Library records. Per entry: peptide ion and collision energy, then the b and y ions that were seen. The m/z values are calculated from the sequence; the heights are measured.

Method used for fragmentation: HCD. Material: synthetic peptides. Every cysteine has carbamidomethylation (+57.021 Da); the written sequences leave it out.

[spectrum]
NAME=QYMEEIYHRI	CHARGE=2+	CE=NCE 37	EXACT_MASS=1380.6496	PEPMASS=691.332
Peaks
288.203,480 <y2> | 425.262,287 <y3> | 588.325,855 <y4> | 701.409,716 <y5> | 830.452,852 <y6> | 959.495,651 <y7> | 1090.535,999 <y8>

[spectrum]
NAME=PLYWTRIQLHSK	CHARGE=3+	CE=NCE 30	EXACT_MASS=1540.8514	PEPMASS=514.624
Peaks
147.113,81 <y1> | 211.144,267 <b2> | 234.145,183 <y2> | 371.204,71 <y3> | 374.207,45 <b3> | 484.288,32 <y4> | 491.793,65 <y8^2+> | 529.793,22 <b8^2+> | 584.833,278 <y9^2+> | 586.335,12 <b9^2+> |
654.864,23 <b10^2+> | 666.365,999 <y10^2+> | 698.380,23 <b11^2+> | 722.907,508 <y11^2+> | 982.579,10 <y8> | 1058.578,18 <b8> | 1168.659,22 <y9> | 1171.662,40 <b9>

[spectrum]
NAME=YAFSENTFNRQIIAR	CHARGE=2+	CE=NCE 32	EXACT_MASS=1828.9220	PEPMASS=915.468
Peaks
175.119,999 <y1> | 235.108,713 <b2> | 246.156,240 <y2> | 359.240,194 <y3> | 382.176,157 <b3> | 435.767,13 <y7^2+> | 469.208,63 <b4> | 472.324,144 <y4> | 509.301,81 <y8^2+> | 559.825,182 <y9^2+> |
598.251,44 <b5> | 600.383,208 <y5> | 615.781,29 <b10^2+> | 616.847,753 <y10^2+> | 679.810,110 <b11^2+> | 681.368,54 <y11^2+> | 712.294,18 <b6> | 724.884,105 <y12^2+> | 736.352,52 <b12^2+> | 756.484,30 <y6> |
792.894,21 <b13^2+> | 798.418,134 <y13^2+> | 833.937,71 <y14^2+> | 870.527,17 <y7> | 960.410,18 <b8> | 1017.595,15 <y8> | 1118.643,19 <y9> | 1230.554,73 <b10> | 1358.612,53 <b11> | 1471.696,64 <b12> |
1584.781,80 <b13> | 1655.818,179 <b14>

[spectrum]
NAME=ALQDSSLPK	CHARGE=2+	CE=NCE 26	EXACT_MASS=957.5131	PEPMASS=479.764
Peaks
147.113,30 <y1> | 185.128,331 <b2> | 244.166,355 <y2> | 266.160,8 <y5^2+> | 313.187,59 <b3> | 357.250,36 <y3> | 387.703,244 <y7^2+> | 428.214,14 <b4> | 444.245,120 <y8^2+> | 515.246,8 <b5> |
531.314,121 <y5> | 602.278,7 <b6> | 646.341,513 <y6> | 715.362,4 <b7> | 774.399,999 <y7> | 887.483,21 <y8>

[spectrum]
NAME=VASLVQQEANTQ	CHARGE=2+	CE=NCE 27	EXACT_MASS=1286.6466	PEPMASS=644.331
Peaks
147.076,999 <y1> | 171.113,63 <b2> | 248.124,160 <y2> | 258.145,35 <b3> | 362.167,30 <y3> | 371.229,95 <b4> | 433.204,15 <y4> | 470.297,89 <b5> | 562.247,15 <y5> | 598.356,33 <b6> |
690.305,34 <y6> | 726.414,32 <b7> | 818.364,37 <y7> | 855.457,23 <b8> | 926.494,31 <b9> | 1040.537,29 <b10>

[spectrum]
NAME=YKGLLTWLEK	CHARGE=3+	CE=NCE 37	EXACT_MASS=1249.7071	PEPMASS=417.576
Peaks
147.113,999 <y1> | 276.155,715 <y2> | 292.166,218 <b2> | 349.187,162 <b3> | 389.239,833 <y3> | 462.271,231 <b4> | 575.319,452 <y4> | 676.366,239 <y5>

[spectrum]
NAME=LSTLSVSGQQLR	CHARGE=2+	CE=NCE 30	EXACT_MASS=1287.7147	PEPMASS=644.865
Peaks
175.119,65 <y1> | 201.123,77 <b2> | 288.203,34 <y2> | 302.171,116 <b3> | 344.690,3 <y6^2+> | 394.225,9 <y7^2+> | 415.255,18 <b4> | 416.262,43 <y3> | 437.741,7 <y8^2+> | 494.283,14 <y9^2+> |
502.287,19 <b5> | 544.320,41 <y4> | 544.807,6 <y10^2+> | 601.342,292 <y5> | 688.374,872 <y6> | 787.442,384 <y7> | 874.474,999 <y8> | 987.558,192 <y9> | 1001.526,2 <b10> | 1088.606,112 <y10> |
1175.638,61 <y11>

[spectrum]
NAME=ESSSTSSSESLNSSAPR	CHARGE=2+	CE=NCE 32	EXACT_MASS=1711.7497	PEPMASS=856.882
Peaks
175.119,599 <y1> | 217.082,887 <b2> | 272.172,999 <y2> | 304.114,433 <b3> | 343.209,216 <y3> | 430.241,170 <y4> | 517.273,407 <y5> | 631.316,726 <y6> | 744.400,261 <y7> | 831.432,849 <y8> |
960.474,364 <y9> | 1047.506,707 <y10> | 1134.539,916 <y11> | 1221.571,833 <y12> | 1322.618,246 <y13> | 1409.650,143 <y14> | 1496.682,206 <y15>

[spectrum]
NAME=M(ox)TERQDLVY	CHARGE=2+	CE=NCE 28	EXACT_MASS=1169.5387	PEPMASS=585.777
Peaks
182.081,315 <y1> | 249.090,17 <b2> | 281.150,144 <y2> | 389.163,449 <b6^2+> | 445.705,234 <b7^2+> | 495.240,39 <b8^2+> | 534.234,16 <b4> | 777.320,464 <b6> | 793.420,19 <y6> | 890.404,999 <b7> |
922.463,26 <y7> | 989.472,392 <b8> | 1023.511,14 <y8>

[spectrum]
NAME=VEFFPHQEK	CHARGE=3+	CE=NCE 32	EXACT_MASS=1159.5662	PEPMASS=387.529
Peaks
147.113,105 <y1> | 229.118,155 <b2> | 271.140,145 <y4^2+> | 276.155,31 <y2> | 319.666,507 <y5^2+> | 393.201,86 <y6^2+> | 404.214,269 <y3> | 466.735,6 <y7^2+> | 523.255,52 <b4> | 541.273,500 <y4> |
620.308,78 <b5> | 638.326,999 <y5> | 785.394,94 <y6> | 932.462,7 <y7>

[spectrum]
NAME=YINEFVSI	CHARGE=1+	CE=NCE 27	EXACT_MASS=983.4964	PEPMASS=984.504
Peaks
219.134,66 <y2> | 277.155,316 <b2> | 391.198,313 <b3> | 520.240,999 <b4> | 667.309,811 <b5> | 766.377,436 <b6> | 853.409,101 <b7>